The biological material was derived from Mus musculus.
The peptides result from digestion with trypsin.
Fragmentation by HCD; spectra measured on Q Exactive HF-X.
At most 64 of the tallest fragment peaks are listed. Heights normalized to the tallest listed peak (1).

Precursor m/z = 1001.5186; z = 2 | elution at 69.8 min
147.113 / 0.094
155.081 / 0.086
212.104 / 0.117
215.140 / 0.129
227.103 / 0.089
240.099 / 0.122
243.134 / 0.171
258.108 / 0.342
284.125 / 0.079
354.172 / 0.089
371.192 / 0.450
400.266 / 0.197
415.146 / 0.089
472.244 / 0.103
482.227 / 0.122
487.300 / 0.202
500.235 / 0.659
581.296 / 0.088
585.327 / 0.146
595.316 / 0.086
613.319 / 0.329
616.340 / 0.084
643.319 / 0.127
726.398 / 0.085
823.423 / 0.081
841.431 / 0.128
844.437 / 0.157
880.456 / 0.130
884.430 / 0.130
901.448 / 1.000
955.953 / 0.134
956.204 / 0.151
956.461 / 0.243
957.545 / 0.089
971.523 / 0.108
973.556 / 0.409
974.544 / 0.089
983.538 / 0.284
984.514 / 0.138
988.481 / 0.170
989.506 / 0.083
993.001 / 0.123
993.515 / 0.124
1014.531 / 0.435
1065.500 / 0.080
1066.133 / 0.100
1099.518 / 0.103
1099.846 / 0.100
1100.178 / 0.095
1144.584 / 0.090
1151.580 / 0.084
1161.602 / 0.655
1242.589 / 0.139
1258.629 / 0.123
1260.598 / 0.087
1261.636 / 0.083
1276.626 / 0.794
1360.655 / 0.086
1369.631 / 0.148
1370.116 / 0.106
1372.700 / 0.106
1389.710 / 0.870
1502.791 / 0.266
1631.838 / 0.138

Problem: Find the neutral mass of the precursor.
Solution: The value is 2001.023 Da, the product of (m/z − 1.00728) and 2.

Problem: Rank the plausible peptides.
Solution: LEQEILDFIGNNESPRK 99%

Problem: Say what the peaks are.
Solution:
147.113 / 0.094 y1
155.081 / 0.086 ?
212.104 / 0.117 ?
215.140 / 0.129 a2
227.103 / 0.089 ?
240.099 / 0.122 int. EQ-18
243.134 / 0.171 b2
258.108 / 0.342 int. EQ
284.125 / 0.079 ?
354.172 / 0.089 ?
371.192 / 0.450 b3
400.266 / 0.197 y3
415.146 / 0.089 ?
472.244 / 0.103 ?
482.227 / 0.122 b4-18
487.300 / 0.202 y4
500.235 / 0.659 b4
581.296 / 0.088 ?
585.327 / 0.146 a5
595.316 / 0.086 ?
613.319 / 0.329 b5
616.340 / 0.084 y5
643.319 / 0.127 ?
726.398 / 0.085 b6
823.423 / 0.081 b7-18
841.431 / 0.128 b7
844.437 / 0.157 ?
880.456 / 0.130 y15^2
884.430 / 0.130 y8-17
901.448 / 1.000 y8
955.953 / 0.134 ?
956.204 / 0.151 ?
956.461 / 0.243 ?
957.545 / 0.089 ?
971.523 / 0.108 ?
973.556 / 0.409 ?
974.544 / 0.089 ?
983.538 / 0.284 ?
984.514 / 0.138 ?
988.481 / 0.170 ?
989.506 / 0.083 ?
993.001 / 0.123 parent-17^2
993.515 / 0.124 ?
1014.531 / 0.435 y9
1065.500 / 0.080 ?
1066.133 / 0.100 ?
1099.518 / 0.103 ?
1099.846 / 0.100 ?
1100.178 / 0.095 ?
1144.584 / 0.090 y10-17
1151.580 / 0.084 ?
1161.602 / 0.655 y10
1242.589 / 0.139 ?
1258.629 / 0.123 ?
1260.598 / 0.087 ?
1261.636 / 0.083 ?
1276.626 / 0.794 y11
1360.655 / 0.086 ?
1369.631 / 0.148 ?
1370.116 / 0.106 ?
1372.700 / 0.106 ?
1389.710 / 0.870 y12
1502.791 / 0.266 y13
1631.838 / 0.138 y14

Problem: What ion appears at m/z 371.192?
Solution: The m/z 371.192 peak is b3, meaning the first 3 residues (LEQ), charge 1+.

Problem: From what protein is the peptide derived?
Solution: R3H domain containing 1 (R3hdm1, E9Q9Q2), residues 174 to 190.

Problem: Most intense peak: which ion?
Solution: m/z 901.448 is identified as y8, representing the last 8 residues (GNNESPRK), charge 1+.